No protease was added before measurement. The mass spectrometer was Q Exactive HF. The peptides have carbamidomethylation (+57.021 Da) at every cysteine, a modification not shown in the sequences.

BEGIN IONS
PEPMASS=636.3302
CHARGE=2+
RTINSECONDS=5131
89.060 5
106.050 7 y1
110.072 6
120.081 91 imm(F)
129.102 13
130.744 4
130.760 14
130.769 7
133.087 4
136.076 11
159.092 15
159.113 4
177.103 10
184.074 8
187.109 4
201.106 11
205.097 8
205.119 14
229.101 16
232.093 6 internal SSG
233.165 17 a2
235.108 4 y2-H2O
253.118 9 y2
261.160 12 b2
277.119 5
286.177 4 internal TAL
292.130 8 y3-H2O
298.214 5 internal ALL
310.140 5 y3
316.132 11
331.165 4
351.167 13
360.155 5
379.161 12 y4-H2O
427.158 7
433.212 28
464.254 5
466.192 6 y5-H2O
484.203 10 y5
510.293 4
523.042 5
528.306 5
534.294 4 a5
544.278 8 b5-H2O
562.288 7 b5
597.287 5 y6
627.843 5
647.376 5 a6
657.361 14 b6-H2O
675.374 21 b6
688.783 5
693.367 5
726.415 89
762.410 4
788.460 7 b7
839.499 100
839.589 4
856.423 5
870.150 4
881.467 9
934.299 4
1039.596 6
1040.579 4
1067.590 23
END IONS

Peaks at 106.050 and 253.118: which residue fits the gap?
The distance between the peaks is 147.068, which fits the residue mass of phenylalanine (F), 147.068.

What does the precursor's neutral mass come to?
Subtract 1.00728 from the m/z and multiply the result by 2: 1270.646 Da.

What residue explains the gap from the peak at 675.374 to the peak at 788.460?
Here the gap is 113.086, a match for leucine or isoleucine (L/I) with its residue mass of 113.084.

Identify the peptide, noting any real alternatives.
{"LFETALLSSGFS": 0.99}

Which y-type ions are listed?
y1, y2, y3, y5 and y6.

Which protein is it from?
Heat shock protein HSP 90-beta (HSP90AB1, P08238), residues 658 to 669 (shared; other genes: 1).